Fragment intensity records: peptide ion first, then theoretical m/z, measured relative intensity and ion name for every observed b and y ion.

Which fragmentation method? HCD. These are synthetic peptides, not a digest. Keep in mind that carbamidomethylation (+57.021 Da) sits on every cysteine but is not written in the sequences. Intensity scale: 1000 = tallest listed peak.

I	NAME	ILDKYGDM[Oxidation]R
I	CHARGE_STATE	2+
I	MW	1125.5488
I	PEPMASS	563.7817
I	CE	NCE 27
#MZ  int  annotation
175.119  40  y1
227.175  270  b2
322.154  1000  y2
342.202  180  b3
393.184  210  y6++
437.181  20  y3
450.698  660  y7++
470.297  120  b4
494.203  340  y4
507.240  590  y8++
633.361  150  b5
657.266  660  y5
690.382  10  b6
785.361  170  y6
805.409  670  b7
900.388  570  y7
1013.472  60  y8

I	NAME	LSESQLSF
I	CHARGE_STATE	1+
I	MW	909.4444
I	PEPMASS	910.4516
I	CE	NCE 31
#MZ  int  annotation
166.086  220  y1
201.123  510  b2
253.118  300  y2
330.166  210  b3
417.198  490  b4
545.257  1000  b5
658.341  380  b6

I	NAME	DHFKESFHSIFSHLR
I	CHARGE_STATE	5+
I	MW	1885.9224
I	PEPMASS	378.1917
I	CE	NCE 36
#MZ  int  annotation
175.119  580  y1
213.135  190  y3++
253.093  1000  b2
256.651  120  y4++
288.203  570  y2
329.153  10  b5++
330.185  90  y5++
332.851  50  y8+++
400.162  250  b3
425.262  260  y3
498.772  20  y8++
512.294  540  y4
514.733  20  b8++
659.362  480  y5
772.446  60  y6
859.478  120  y7

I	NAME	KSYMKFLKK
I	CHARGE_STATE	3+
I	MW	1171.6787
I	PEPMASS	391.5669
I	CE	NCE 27
#MZ  int  annotation
147.113  328  y1
268.184  179  y4++
275.208  209  y2
332.231  30  y5++
379.198  90  b3
388.292  239  y3
393.204  30  b6++
397.751  60  y6++
449.746  15  b7++
479.283  149  y7++
510.238  119  b4
513.794  209  b8++
522.799  1000  y8++
535.360  463  y4
638.333  75  b5
663.455  149  y5
794.496  149  y6
898.486  60  b7

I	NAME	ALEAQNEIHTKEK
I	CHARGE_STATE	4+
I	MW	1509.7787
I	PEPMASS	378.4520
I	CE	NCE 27
#MZ  int  annotation
147.113  267  y1
185.128  1000  b2
253.153  22  y4++
276.155  178  y2
314.171  633  b3
321.682  489  y5++
378.224  645  y6++
385.208  389  b4
404.250  133  y3
442.745  244  y7++
499.767  667  y8++
505.298  522  y4
513.267  56  b5
563.796  22  y9++
599.315  133  y10++
642.357  567  y5
720.378  22  y12++
755.441  167  y6
884.484  22  y7
998.527  22  y8

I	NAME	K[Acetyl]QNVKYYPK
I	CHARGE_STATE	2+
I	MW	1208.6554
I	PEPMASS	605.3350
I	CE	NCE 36
#MZ  int  annotation
147.113  220  y1
244.166  1000  y2
299.171  300  b2
402.224  20  b6++
407.229  200  y3
413.214  240  b3
512.283  260  b4
520.282  10  y8++
570.292  110  y4
698.387  130  y5
797.456  60  y6
803.441  180  b6
911.499  170  y7
966.504  130  b7
1039.557  50  y8

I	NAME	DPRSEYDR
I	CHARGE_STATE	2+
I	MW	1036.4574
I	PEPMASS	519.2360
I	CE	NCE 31
#MZ  int  annotation
175.119  40  y1
453.209  40  y3
461.723  1000  y7++
669.284  10  y5
748.326  40  b6

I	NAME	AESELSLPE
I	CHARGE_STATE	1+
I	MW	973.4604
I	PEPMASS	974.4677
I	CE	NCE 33
#MZ  int  annotation
201.087  360  b2
245.113  1000  y2
288.119  230  b3
358.197  250  y3
417.162  280  b4
530.246  130  b5
617.278  240  b6
730.362  60  b7